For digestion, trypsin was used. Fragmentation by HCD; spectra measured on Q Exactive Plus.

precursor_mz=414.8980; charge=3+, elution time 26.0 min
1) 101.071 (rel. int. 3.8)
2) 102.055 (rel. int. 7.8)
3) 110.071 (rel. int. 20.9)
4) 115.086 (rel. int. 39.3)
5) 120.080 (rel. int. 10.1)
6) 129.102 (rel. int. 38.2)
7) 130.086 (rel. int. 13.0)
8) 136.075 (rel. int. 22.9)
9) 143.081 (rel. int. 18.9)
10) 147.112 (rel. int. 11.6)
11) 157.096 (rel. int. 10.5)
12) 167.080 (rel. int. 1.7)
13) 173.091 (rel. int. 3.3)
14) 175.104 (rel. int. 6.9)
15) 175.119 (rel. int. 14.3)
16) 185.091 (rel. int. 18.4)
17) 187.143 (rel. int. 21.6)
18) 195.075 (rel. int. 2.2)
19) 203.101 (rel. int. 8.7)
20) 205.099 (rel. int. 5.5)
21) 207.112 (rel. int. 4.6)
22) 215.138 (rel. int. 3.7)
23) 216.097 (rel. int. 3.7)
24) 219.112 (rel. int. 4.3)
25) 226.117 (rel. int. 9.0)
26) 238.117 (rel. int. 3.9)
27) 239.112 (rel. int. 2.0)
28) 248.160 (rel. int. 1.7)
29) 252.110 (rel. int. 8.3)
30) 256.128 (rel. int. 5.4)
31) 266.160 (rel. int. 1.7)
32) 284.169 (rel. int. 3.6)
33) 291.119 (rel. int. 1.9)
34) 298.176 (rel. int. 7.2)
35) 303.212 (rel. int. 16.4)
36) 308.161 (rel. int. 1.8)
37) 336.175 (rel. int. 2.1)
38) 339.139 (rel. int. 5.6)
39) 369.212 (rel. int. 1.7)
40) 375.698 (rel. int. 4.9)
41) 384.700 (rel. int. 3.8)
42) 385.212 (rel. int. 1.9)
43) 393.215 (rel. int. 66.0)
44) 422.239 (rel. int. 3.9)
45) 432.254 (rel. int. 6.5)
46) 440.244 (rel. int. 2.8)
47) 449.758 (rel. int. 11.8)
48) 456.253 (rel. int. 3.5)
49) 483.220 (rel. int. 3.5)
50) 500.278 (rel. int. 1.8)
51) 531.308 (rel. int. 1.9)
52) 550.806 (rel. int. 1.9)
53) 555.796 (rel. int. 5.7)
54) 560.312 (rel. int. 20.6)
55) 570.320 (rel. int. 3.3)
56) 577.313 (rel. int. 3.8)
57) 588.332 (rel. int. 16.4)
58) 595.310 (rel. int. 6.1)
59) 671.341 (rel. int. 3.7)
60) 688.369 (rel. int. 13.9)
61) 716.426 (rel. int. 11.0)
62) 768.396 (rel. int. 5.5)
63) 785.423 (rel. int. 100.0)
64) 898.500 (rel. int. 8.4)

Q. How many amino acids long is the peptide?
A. The peptide has 11 residues.

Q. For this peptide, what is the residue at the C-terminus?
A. That is arginine (R).

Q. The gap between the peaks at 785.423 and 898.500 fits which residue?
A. They sit 113.077 apart, and that matches leucine or isoleucine (L/I) (residue mass 113.084).

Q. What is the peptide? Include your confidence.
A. AATTLPQQEKR
Chance of being right: 0.99

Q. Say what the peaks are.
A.
175.12 y1
303.21 y2
432.25 y3
560.31 y4
688.37 y5
785.42 y6
393.22 y6²⁺
898.50 y7
449.76 y7²⁺
500.28 y8²⁺
550.81 y9²⁺
143.08 b2
671.34 y5-NH3
336.18 y5-NH3²⁺
768.40 y6-NH3
384.70 y6-NH3²⁺
577.31 y10-H2O²⁺
226.12 b3-H2O
440.24 b5-H2O
115.09 a2
173.09 int AT
185.09 int TT-H2O
187.14 int TL-CO
203.10 int TT
215.14 int TL
483.22 int PQQE
101.07 Q immonium
102.06 E immonium

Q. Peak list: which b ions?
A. b2.

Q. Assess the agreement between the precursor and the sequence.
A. theoretical_mz=414.8982; error=-0.5 ppm.

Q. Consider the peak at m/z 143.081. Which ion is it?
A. The annotation at m/z 143.081 is b2, which stands for the first 2 residues (AA), charge 1+.

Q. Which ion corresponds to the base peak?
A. The signal at m/z 785.423 is annotated y6: the last 6 residues (PQQEKR), charge 1+.